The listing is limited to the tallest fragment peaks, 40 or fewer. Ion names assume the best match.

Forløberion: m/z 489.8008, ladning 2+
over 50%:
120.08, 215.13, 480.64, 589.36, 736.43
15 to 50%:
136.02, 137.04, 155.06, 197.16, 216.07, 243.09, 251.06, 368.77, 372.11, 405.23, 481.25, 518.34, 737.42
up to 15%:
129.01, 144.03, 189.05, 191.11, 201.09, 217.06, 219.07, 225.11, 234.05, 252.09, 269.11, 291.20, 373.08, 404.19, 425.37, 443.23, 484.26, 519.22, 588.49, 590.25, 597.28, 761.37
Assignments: immonium F at 120.08 | y1-H2O at 137.04 | y1 at 155.06 | a2 at 215.13 | b2-H2O at 225.11 | b2 at 243.09 | y2 at 291.20 | y6++ at 368.77 | b3-H2O at 372.11 | y3 at 405.23 | y7++ at 425.37 | b4-H2O at 443.23 | parent-H2O++ at 480.64 | y4 at 518.34 | y4 isotope at 519.22 | y5 at 589.36 | y5 isotope at 590.25 | y6 at 736.43 | y6 isotope at 737.42
Proposed sequence: ELFAINK(+8.01)K(+8.01), 99%
Molecular formula: C33[13C]12H75N7[15N]4O12; Theoretical neutral mass: 977.5881 Da; Error: -1.0 ppm; Intensity explained: 70%; Cleavages seen: 7 of 7; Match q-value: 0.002; Protein: V-type proton ATPase subunit B (VMA2, P16140); Residues: 7-14; Organism: Saccharomyces cerevisiae; Precursor neutral mass: 977.587 Da; Order taken from the database: none

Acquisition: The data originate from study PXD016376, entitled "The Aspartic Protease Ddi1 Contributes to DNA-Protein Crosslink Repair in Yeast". In terms of species, the sample is from Saccharomyces cerevisiae. The study asks whether the conserved aspartic protease Ddi1 helps repair DNA-protein crosslinks in budding yeast. Chromatin from yeast lacking WSS1 and DDI1, complemented with either wild-type DDI1 or the protease-dead ddi1-D220A and treated with hydroxyurea, was compared by SILAC proteomics. Recorded for this sample: material: chromatin fraction. Proteins were subjected to digestion with trypsin. The fragmentation method was HCD, and the measurements were made on Orbitrap Fusion. Fragments were measured at unit resolution, so match them within 0.5 m/z.